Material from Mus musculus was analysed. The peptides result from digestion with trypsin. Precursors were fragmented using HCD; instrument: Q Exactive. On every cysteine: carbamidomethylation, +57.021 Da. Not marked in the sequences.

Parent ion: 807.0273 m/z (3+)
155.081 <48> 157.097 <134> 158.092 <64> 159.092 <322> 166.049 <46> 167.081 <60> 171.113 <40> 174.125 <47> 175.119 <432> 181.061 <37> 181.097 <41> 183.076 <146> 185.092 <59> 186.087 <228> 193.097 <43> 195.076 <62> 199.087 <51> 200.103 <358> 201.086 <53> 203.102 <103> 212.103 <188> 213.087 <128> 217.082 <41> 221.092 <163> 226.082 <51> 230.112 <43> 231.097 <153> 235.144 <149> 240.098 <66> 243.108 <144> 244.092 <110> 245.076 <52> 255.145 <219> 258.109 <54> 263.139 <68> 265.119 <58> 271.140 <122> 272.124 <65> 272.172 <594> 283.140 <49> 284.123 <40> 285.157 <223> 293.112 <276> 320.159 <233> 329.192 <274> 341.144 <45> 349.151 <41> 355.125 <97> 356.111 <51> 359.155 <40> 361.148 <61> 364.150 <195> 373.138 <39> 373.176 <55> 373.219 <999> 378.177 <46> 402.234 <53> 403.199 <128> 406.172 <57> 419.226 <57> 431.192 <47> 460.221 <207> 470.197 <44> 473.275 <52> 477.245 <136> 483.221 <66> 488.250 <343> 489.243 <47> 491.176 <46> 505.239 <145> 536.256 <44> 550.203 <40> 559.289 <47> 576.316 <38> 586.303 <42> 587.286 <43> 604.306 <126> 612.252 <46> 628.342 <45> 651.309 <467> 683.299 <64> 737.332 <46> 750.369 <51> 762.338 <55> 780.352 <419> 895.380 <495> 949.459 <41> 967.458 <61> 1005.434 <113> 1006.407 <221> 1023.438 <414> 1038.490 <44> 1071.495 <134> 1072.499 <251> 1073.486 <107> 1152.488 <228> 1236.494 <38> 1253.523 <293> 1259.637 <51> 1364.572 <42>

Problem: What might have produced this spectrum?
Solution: VGQGYVYEAAQTEQDEYDTPR
Confidence: 99%

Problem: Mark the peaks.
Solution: 157.097 [b2], 158.092 [y1-NH3], 175.119 [y1], 183.076 [internal EA-H2O], 186.087 [internal GQ], 193.097 [internal GY-CO], 200.103 [internal AQ], 201.086 [internal EA], 203.102 [internal TE-CO], 212.103 [internal QT-H2O], 213.087 [internal TE-H2O], 217.082 [internal DT], 221.092 [internal GY], 230.112 [internal QT], 231.097 [internal TE], 235.144 [internal YV-CO], 240.098 [internal EQ-H2O], 243.108 [internal GQG], 244.092 [internal QD], 245.076 [internal DE], 255.145 [y2-NH3], 258.109 [internal EQ], 263.139 [internal YV], 265.119 [internal YE-CO], 271.140 [internal AAQ], 272.124 [internal EAA], 272.172 [y2], 285.157 [b3], 293.112 [internal YE], 320.159 [internal GYV], 341.144 [internal QTE-H2O], 349.151 [internal QGY], 355.125 [internal EQD-H2O], 359.155 [internal QTE], 364.150 [internal YEA], 373.138 [internal EQD], 373.219 [y3], 406.172 [internal GQGY], 477.245 [a5], 483.221 [internal GYVY], 488.250 [y4], 505.239 [b5], 576.316 [a6], 586.303 [b6-H2O], 587.286 [b6-NH3], 604.306 [b6], 651.309 [y5], 762.338 [y13 2+], 780.352 [y6], 895.380 [y7], 967.458 [b9], 1005.434 [y8-H2O], 1006.407 [y8-NH3], 1023.438 [y8], 1038.490 [b10], 1152.488 [y9], 1236.494 [y10-NH3], 1253.523 [y10], 1364.572 [y11-NH3]